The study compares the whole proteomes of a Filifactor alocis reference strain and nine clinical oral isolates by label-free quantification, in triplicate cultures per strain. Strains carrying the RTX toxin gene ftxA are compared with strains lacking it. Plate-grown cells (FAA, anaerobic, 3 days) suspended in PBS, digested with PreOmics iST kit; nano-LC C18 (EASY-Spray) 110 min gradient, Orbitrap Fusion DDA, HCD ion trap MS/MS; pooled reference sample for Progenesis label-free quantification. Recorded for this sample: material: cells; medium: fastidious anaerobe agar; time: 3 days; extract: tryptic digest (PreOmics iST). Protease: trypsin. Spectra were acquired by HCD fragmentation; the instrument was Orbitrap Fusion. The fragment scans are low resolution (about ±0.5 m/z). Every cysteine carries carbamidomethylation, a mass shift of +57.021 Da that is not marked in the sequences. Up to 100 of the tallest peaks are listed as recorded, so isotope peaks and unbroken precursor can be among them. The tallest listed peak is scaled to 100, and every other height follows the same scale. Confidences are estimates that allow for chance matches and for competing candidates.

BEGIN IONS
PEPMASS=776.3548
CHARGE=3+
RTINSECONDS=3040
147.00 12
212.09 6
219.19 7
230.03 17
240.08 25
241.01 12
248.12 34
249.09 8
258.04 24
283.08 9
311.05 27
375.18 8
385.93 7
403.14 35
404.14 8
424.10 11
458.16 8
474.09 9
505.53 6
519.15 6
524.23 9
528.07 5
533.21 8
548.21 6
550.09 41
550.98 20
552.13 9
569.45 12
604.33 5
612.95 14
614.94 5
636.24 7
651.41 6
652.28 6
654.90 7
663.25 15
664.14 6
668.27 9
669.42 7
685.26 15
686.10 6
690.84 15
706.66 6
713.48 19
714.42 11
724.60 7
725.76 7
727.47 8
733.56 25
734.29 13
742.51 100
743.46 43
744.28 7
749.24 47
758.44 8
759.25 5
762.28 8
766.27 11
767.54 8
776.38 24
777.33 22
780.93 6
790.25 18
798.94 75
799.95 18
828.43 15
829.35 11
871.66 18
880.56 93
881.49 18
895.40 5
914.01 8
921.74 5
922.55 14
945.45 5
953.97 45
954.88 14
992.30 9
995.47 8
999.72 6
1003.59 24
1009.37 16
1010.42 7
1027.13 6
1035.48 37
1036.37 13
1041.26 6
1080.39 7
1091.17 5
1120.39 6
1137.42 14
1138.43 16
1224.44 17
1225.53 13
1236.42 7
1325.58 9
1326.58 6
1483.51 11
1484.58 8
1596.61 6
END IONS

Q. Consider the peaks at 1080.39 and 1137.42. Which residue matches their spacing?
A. The residue mass of glycine (G) is 57.02, which matches the gap of 57.03.

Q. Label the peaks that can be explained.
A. 147.00 (y1 +K), 248.12 (y2 +T), 524.23 (y4 +FE), 652.28 (y5 +K), 766.27 (y6 +N), 895.40 (y7 +E), 1009.37 (y8 +N), 1080.39 (y9 +A), 1137.42 (y10 +G), 569.45 (y10++), 1224.44 (y11 +S), 612.95 (y11++), 1325.58 (y12 +T), 663.25 (y12++), 1483.51 (y14 +GT), 742.51 (y14++), 1596.61 (y15 +L), 798.94 (y15++), 880.56 (y16++ +Y), 953.97 (y17++ +M[Oxidation]), 1035.48 (y18++ +Y), 690.84 (y18+++), 258.04 (b2 +EQ), 749.24 (y6-NH3), 240.08 (b2-H2O), 550.09 (b4-H2O), 230.03 (a2 or y2-H2O), 403.14 (b3-H2O or y11-H2O+++), 733.56 (y19+++ or y14-H2O++), 550.98 (b4-H2O isotope), 1010.42 (y8 isotope), 1225.53 (y11 isotope), 1326.58 (y12 isotope), 1484.58 (y14 isotope)

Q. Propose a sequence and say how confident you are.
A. EQYM[Oxidation]YLGTTSGANENKFETK (near certain, 99%)